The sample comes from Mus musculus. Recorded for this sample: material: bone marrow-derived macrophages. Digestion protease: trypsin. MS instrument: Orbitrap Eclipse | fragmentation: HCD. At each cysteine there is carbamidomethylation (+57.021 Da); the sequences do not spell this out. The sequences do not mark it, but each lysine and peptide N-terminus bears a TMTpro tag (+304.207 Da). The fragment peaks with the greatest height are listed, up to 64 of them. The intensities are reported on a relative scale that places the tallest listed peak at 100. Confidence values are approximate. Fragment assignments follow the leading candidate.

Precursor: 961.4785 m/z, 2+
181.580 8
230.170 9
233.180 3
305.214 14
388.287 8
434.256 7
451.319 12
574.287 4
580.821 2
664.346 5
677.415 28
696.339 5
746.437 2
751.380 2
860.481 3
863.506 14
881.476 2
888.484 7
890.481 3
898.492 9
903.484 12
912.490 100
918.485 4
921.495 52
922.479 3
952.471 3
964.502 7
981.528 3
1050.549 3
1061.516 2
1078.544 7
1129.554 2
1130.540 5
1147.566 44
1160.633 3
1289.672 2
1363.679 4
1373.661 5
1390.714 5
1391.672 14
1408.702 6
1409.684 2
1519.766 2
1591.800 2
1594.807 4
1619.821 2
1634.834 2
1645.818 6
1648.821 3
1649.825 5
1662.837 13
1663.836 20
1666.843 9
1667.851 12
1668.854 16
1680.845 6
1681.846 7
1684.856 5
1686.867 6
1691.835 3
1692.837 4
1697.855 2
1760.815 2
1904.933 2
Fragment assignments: 451.319 is y1 +K, 677.415 is y3 +PE, 434.256 is b1 +E, 664.346 is b3 +TE, 751.380 is b4 +S, 964.502 is b6 +GR, 1078.544 is b7 +N, 746.437 is y4-H3PO4, 860.481 is y5-H3PO4, 1160.633 is y8-H3PO4, 580.821 is y8-H3PO4++, 1289.672 is y9-H3PO4, 1390.714 is y10-H3PO4, 1061.516 is b7-NH3, 1147.566 is b8-H3PO4, 574.287 is b8-H3PO4++, 1373.661 is b10-H3PO4, 1050.549 is a7, 912.490 is precursor-H3PO4++, 952.471 is precursor-H2O++, 305.214 is cleaved tag
Assignment: ETESGRNS[Phospho]PEK
Match probability: 99%
Close rivals: none found
Elemental formula: C64[13C]14H131N18[15N]4O31P; Calculated monoisotopic mass: 1920.9439 Da; Share of listed intensity explained: 46%; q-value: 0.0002; Species: Mus musculus; Stretches of unproven order: T2-E3, G5-R6, P9-E10